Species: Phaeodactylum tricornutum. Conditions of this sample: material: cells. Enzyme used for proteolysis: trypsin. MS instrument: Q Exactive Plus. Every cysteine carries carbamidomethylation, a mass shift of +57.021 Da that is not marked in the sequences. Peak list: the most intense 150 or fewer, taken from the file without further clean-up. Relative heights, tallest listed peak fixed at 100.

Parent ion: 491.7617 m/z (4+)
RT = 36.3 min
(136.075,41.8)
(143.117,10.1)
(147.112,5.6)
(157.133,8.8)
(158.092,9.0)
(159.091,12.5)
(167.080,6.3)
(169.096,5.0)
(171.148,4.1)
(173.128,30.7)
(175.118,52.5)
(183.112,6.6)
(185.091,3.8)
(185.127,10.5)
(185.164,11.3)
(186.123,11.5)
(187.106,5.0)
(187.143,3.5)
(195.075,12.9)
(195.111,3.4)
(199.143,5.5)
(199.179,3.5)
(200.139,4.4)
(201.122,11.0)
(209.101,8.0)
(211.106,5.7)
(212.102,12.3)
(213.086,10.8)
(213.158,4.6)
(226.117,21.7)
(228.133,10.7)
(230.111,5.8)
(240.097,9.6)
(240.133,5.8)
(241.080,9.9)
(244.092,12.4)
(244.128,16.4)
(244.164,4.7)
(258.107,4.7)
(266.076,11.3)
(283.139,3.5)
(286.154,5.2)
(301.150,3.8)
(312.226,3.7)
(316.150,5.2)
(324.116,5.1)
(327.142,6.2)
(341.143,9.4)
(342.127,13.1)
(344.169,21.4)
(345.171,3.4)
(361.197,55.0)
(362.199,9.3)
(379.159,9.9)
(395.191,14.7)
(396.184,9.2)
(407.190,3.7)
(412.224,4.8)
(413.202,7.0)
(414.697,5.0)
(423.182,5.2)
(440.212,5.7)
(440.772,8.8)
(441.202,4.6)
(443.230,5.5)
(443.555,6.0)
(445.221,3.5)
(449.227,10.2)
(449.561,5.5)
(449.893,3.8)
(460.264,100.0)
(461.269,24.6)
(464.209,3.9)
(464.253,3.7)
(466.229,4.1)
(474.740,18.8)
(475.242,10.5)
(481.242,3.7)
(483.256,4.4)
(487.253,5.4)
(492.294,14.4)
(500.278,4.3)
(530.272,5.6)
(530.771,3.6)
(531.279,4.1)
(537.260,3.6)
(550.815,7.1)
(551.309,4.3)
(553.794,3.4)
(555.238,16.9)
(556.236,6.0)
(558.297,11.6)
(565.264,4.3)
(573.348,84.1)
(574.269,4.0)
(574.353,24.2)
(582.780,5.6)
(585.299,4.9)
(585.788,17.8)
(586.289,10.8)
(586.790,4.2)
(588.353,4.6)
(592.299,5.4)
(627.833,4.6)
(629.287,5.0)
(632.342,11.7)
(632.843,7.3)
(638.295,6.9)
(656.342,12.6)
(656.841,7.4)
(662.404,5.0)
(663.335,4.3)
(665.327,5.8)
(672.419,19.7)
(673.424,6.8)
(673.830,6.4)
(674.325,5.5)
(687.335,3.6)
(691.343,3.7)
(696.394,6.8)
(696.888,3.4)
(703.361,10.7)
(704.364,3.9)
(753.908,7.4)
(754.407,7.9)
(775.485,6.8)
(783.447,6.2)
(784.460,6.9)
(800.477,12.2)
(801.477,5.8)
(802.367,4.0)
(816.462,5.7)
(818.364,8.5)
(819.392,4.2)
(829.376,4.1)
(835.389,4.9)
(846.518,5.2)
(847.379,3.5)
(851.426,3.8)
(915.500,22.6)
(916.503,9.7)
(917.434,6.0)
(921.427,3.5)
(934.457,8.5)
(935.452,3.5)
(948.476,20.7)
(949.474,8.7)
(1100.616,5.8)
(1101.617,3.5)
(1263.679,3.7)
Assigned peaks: 175.118 -> y1, 361.197 -> y2, 460.264 -> y3, 573.348 -> y4, 672.419 -> y5, 800.477 -> y6, 915.500 -> y7, 1100.616 -> y9, 550.815 -> y9++, 1263.679 -> y10, 632.342 -> y10++, 696.394 -> y11++, 753.908 -> y12++, 258.107 -> b2, 921.427 -> b8, 582.780 -> b10++, 158.092 -> y1-NH3, 344.169 -> y2-NH3, 783.447 -> y6-NH3, 240.097 -> b2-H2O, 241.080 -> b2-NH3, 341.143 -> b3-H2O, 342.127 -> b3-NH3, 440.212 -> b4-H2O, 555.238 -> b5-H2O, 847.379 -> b7-NH3, 574.269 -> b10-NH3++, 638.295 -> b11-NH3++, 687.335 -> b12-H2O++, 230.111 -> a2, 487.253 -> p-H2O++++, 173.128 -> internal-TV-CO, 183.112 -> internal-TV-H2O, 185.164 -> internal-VL-CO, 186.123 -> internal-GK, 201.122 -> internal-TV, 213.158 -> internal-VL, 244.092 -> internal-DQ, 244.128 -> internal-DK, 286.154 -> internal-VW, 301.150 -> internal-GKD, 312.226 -> internal-VLV, 316.150 -> internal-TVD, 407.190 -> internal-DKY, 464.209 -> internal-DKYG, 136.075 -> imm(Y), 159.091 -> imm(W), 345.171 -> y2-NH3 isotope, 362.199 -> y2 isotope, 461.269 -> y3 isotope, 556.236 -> b5-H2O isotope, 574.353 -> y4 isotope, 632.843 -> y10++ isotope, 673.424 -> y5 isotope, 754.407 -> y12++ isotope, 801.477 -> y6 isotope, 916.503 -> y7 isotope, 1101.617 -> y9 isotope
Peptide: QETVDKYGKDQVLVWR
Conf.: confident, 99%
Elemental formula: C88H138N24O27; Calculated monoisotopic mass: 1963.0163 Da; Intensity explained: 57%; Bond coverage: 13 of 15; Protein: Phosphoglycerate mutase (PGAM_6, B7FU06); Location: 127-142; Species: Phaeodactylum tricornutum; Order not fixed by the main ion series: Q1-E2, T3-V4
Further peaks fit a co-eluting peptide: VQAIIPADKAFGDK, 3+, precursor 491.61. Ions: 147.112 -> y1, 228.133 -> b2, 466.229 -> y4, 537.260 -> y5, 851.426 -> y8, 948.476 -> y9